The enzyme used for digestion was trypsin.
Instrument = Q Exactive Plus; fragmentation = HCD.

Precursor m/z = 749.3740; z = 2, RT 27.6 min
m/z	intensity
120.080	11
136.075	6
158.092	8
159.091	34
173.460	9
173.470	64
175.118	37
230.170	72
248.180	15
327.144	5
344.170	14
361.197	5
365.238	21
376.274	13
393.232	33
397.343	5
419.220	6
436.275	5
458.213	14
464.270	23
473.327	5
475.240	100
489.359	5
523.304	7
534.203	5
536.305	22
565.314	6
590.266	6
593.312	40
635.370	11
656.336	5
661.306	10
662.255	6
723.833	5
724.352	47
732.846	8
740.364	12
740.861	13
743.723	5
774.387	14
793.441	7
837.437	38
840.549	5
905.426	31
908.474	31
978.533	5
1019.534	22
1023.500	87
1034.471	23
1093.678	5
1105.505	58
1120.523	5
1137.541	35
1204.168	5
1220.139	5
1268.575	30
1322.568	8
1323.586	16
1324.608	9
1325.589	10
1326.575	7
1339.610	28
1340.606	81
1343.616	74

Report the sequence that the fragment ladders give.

Precursor at m/z 749.3740 and 2+, hence neutral mass 1496.733 Da.

y ladder (C-terminus first), start = water + proton (19.018):
y1 175.118: +156.100 = R
y2 361.197: +186.079 = W
y3 475.240: +114.043 = N
y4 590.266: +115.026 = D
y5 661.306: +71.040 = A
y6 774.387: +113.081 = L/I
y7 905.426: +131.039 = M
y8 1034.471: +129.045 = E
y9 1105.505: +71.034 = A
From the final y ion to the whole peptide (MH+): 392.24 = Y with the terminal +229.16

b series, N-terminal end first, starting from the mass of a proton (1.007):
b1 393.232: +392.225 = Y with the terminal +229.16
b2 464.270: +71.038 = A
b3 593.312: +129.042 = E
b4 724.352: +131.040 = M
b5 837.437: +113.085 = L/I
b6 908.474: +71.037 = A
b7 1023.500: +115.026 = D
b8 1137.541: +114.041 = N
Going from the last b ion to the whole peptide (MH+ minus water): 342.19 = tentatively R + W, order unknown

It matches (+229.16)-YAEMLADNWR, which is 1496.728 Da by calculation. The ladders do not distinguish L from I.

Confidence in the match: very likely
Fragment ions:
mz,ion
175.118,y1
361.197,y2
475.240,y3
590.266,y4
661.306,y5
774.387,y6
905.426,y7
1034.471,y8
1105.505,y9
393.232,b1
464.270,b2
593.312,b3
724.352,b4
837.437,b5
908.474,b6
1023.500,b7
1137.541,b8
158.092,y1-NH3
344.170,y2-NH3
458.213,y3-NH3
1120.523,b8-NH3
365.238,a1
436.275,a2
565.314,a3
740.364,precursor-H2O^2
740.861,precursor-NH3^2
136.075,Y immonium
159.091,W immonium
230.170,tag ion